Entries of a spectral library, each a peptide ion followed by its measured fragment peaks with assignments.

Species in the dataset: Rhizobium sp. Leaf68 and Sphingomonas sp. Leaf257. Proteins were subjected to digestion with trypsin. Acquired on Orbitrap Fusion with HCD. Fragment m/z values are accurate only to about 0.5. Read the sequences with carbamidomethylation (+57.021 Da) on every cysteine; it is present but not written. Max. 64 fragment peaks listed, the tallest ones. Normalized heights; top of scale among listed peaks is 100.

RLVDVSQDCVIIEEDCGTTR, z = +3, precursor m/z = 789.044
120.04 12
133.04 22
157.07 18
175.09 14 y1
199.15 29
215.12 14
216.14 14
227.09 19
243.12 26 b4^2+
270.23 14 b2
276.13 39 y2
331.11 18
346.72 41
369.28 30 b3
377.24 19 y3
390.81 15
400.11 18
434.26 48 y4
448.45 16
457.41 42 b8^2+
465.84 39
473.48 13
474.34 13
484.26 59 b4
491.78 74
492.71 14
523.12 21
537.40 39 b9^2+
540.58 13
541.40 65
563.78 12
572.62 13
577.00 13
583.36 83 b5
584.44 18 b5 isotope
586.80 36 b10^2+
593.48 12
594.31 84 y5
595.33 19 y5 isotope
643.49 26 b11^2+
670.48 37 b6
691.35 16
692.34 26
693.38 13
709.34 70 y6
710.39 12 y6 isotope
763.40 17
798.49 26 b7
838.36 82 y7
839.38 22 y7 isotope
891.45 15
913.46 34 b8
914.50 12 b8 isotope
947.64 14
949.38 16 y8-H2O
967.40 100 y8
968.38 39 y8 isotope
982.52 68
983.52 28
1073.52 26 b9
1074.58 17 b9 isotope
1080.47 59 y9
1081.49 29 y9 isotope
1172.60 12 b10
Confidence: secure

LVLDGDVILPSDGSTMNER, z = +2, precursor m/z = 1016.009
136.12 9
173.00 7
175.08 14 y1
185.16 28 a2
213.12 27 b2
272.20 8
285.12 10
288.08 7
303.05 7
326.22 16 b3
328.12 8
340.16 7
367.24 7
375.20 10
385.29 21
387.16 18
401.16 30 y3-NH3
418.24 10 y3
425.36 8
439.28 12
441.21 16 b4
454.19 9
455.26 7
470.22 8 a5
472.29 10
482.21 11
483.20 7
484.26 8
498.25 17 b5
500.19 32
538.33 7 y10-H2O^2+
547.30 8 y10^2+
549.32 7 y4
554.20 20
567.30 10
568.30 11
569.60 6
595.36 16 b6-H2O
597.42 8
599.29 21
611.40 11
613.33 39 b6
614.42 10 b6 isotope
667.39 13
672.47 13
681.35 11
684.45 11 a7
694.31 12 b7-H2O
712.40 35 b7
713.35 10 b7 isotope
726.43 28
727.38 7
736.46 7
773.47 6
789.90 8
794.36 24 y7
795.32 8 y7 isotope
807.30 9
825.45 21 b8
826.50 8 b8 isotope
938.64 7 b9
1093.43 100 y10
1094.50 30 y10 isotope
1206.56 9 y11
Confidence: secure

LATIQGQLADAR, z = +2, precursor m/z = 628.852
120.10 17
129.05 7
145.02 10
157.10 15 a2 or y1-H2O
173.11 9
175.08 15 y1
185.11 29 b2
187.15 26
197.15 6
215.12 13
234.10 23
241.08 6
242.13 11
246.17 48 y2
262.15 10
268.13 34 b3-H2O
286.19 35 b3
287.17 5
343.18 7 y3-H2O
353.18 13
361.15 10 y3
381.30 14 b4-H2O
382.24 6
399.26 8 b4
414.41 6
416.49 5
420.67 15
429.80 8 y8^2+
432.27 16 y4
481.17 6
486.35 8 y9^2+
509.32 6 b5-H2O
510.37 6 b5-NH3
527.65 10
545.34 17 y5
550.42 5
563.46 7 y11-H2O^2+
598.30 9
611.05 6
620.08 5 prec-H2O^2+
638.30 12
656.37 6 y6-NH3
659.18 6
673.31 13 y6
713.25 7
719.05 23
719.85 5
725.35 31
726.33 9
727.50 7
730.44 100 y7
731.43 18 y7 isotope
767.45 8
776.55 9
780.48 32
804.09 6
812.08 35
832.38 5
838.45 8
841.42 19 y8-NH3
858.46 64 y8
859.36 14 y8 isotope
971.56 12 y9
1072.57 9 y10
Confidence: secure